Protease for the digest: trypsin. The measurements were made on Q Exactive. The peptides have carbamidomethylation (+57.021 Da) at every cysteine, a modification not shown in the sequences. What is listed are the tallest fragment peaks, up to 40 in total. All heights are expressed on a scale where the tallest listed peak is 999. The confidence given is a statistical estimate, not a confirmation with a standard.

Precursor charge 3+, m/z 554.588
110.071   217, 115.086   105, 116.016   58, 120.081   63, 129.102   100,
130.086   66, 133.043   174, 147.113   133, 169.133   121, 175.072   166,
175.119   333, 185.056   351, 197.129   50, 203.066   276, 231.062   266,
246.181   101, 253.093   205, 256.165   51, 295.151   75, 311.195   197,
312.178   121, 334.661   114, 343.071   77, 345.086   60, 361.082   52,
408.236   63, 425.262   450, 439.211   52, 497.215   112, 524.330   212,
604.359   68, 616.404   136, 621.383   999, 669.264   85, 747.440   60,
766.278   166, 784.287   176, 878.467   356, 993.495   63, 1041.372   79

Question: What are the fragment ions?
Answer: 110.071 = imm H, 120.081 = imm F, 133.043 = imm C(cam), 169.133 = internal PV-CO, 175.119 = y1, 197.129 = internal PV, 203.066 = a2, 231.062 = b2, 253.093 = internal HD, 295.151 = y2-NH3, 311.195 = y5^2, 312.178 = y2, 408.236 = y3-NH3, 425.262 = y3, 439.211 = internal GPFH, 497.215 = internal PFHD, 524.330 = y4, 604.359 = y5-NH3, 621.383 = y5, 669.264 = b6, 766.278 = b7-H2O, 784.287 = b7, 878.467 = y7, 993.495 = y8, 1041.372 = b9

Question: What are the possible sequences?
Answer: DDGPFHDPCPVIHR (99%)

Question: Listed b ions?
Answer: b2, b6, b7 and b9.

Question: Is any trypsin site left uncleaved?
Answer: No, none.